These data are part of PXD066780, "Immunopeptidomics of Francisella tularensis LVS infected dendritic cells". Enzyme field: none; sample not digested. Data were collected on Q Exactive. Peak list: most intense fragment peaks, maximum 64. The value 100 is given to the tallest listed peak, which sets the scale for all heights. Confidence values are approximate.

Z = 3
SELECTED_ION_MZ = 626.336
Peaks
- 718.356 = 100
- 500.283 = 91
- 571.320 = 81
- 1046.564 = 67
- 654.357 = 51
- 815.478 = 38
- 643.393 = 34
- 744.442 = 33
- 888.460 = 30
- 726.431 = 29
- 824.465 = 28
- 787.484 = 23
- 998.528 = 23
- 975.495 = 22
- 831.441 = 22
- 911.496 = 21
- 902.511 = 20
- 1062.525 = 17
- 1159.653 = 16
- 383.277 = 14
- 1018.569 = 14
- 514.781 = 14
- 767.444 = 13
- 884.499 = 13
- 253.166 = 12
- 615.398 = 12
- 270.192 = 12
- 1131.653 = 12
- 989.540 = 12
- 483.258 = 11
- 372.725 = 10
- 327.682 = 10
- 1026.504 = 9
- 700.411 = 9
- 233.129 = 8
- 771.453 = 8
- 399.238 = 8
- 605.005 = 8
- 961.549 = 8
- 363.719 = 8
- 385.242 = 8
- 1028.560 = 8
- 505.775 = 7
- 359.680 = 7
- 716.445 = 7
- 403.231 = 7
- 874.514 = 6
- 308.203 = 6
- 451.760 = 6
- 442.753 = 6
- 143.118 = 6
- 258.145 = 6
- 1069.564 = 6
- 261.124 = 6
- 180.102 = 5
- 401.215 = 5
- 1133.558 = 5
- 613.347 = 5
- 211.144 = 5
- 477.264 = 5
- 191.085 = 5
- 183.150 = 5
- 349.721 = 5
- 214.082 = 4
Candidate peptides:
- IRLPYTASSGLM(ox)APREV (prob. 0.99)
Monoisotopic mass: 1875.9877 Da
Explained intensity: 92%
Protein match: V-type proton ATPase subunit S1 (Atp6ap1, Q9R1Q9)
Neutral mass: 1875.986 Da
Annotation:
m/z 403.231: y3+
m/z 500.283: y4+
m/z 571.320: y5+
m/z 718.356: y6+
m/z 359.680: y6++
m/z 831.441: y7+
m/z 888.460: y8+
m/z 975.495: y9+
m/z 1062.525: y10+
m/z 1133.558: y11+
m/z 270.192: b2+
m/z 383.277: b3+
m/z 643.393: b5+
m/z 744.442: b6+
m/z 372.725: b6++
m/z 815.478: b7+
m/z 902.511: b8+
m/z 451.760: b8++
m/z 989.540: b9+
m/z 1046.564: b10+
m/z 1159.653: b11+
m/z 483.258: y4-NH3+
m/z 654.357: y6-CH4SO+
m/z 327.682: y6-CH4SO++
m/z 767.444: y7-CH4SO+
m/z 824.465: y8-CH4SO+
m/z 911.496: y9-CH4SO+
m/z 998.528: y10-CH4SO+
m/z 1069.564: y11-CH4SO+
m/z 253.166: b2-NH3+
m/z 726.431: b6-H2O+
m/z 363.719: b6-H2O++
m/z 399.238: b7-H2O++
m/z 884.499: b8-H2O+
m/z 442.753: b8-H2O++
m/z 1028.560: b10-H2O+
m/z 514.781: b10-H2O++
m/z 615.398: a5+
m/z 716.445: a6+
m/z 787.484: a7+
m/z 874.514: a8+
m/z 961.549: a9+
m/z 1018.569: a10+
m/z 1131.653: a11+
m/z 605.005: prec-CH4SO+++
m/z 183.150: int LP-CO
m/z 211.144: int LP
m/z 233.129: int PY-CO
m/z 258.145: int SGL
m/z 261.124: int PY